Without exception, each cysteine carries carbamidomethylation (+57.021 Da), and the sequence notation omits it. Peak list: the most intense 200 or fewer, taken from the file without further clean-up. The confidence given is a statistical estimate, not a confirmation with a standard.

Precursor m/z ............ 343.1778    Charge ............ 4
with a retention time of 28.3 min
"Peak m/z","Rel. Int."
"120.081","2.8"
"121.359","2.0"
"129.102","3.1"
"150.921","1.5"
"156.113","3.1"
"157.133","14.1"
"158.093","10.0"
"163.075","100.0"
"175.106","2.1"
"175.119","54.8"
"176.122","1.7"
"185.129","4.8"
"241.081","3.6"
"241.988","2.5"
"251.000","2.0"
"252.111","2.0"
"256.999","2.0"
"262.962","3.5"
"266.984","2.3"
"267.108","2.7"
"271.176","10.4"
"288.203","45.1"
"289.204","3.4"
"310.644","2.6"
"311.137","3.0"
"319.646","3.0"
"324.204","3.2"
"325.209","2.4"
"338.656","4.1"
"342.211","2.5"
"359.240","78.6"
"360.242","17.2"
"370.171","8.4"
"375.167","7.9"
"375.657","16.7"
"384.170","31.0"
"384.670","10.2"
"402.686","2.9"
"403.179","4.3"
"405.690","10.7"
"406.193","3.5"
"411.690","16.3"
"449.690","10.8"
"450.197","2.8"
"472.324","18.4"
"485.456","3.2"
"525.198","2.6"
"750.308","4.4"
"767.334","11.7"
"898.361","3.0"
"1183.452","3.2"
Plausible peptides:
- KNHEEEMLALR: 0.99
PTMs: none; Calculated mass: 1368.6820 Da; Explained intensity: 65%; Bond coverage: 6 of 10; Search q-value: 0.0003; Protein match: Keratin, type I cytoskeletal 16 (KRT16, P08779); Species: Homo sapiens
Fragment assignments:
359.240 y3
175.119 y1
288.203 y2
384.170 b6^2
472.324 y4
360.242 y3 isotope
375.657 b6-17^2
157.133 internal-LA-28
767.334 b6
449.690 b7^2
271.176 y2-17
384.670 b6^2 isotope
158.093 y1-17
375.167 b6-18^2
185.129 internal-LA
750.308 b6-17
289.204 y2 isotope
311.137 b5-17^2
319.646 b5^2
267.108 internal-HE
310.644 b5-18^2
525.198 internal-HEEE
252.111 internal-NH
176.122 y1 isotope

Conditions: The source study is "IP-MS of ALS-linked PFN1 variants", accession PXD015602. The sample was taken from Homo sapiens. Recorded for this sample: extract: immunoprecipitation of PFN1. Proteins were subjected to digestion with trypsin. MS2 spectra: HCD, acquired on Q Exactive.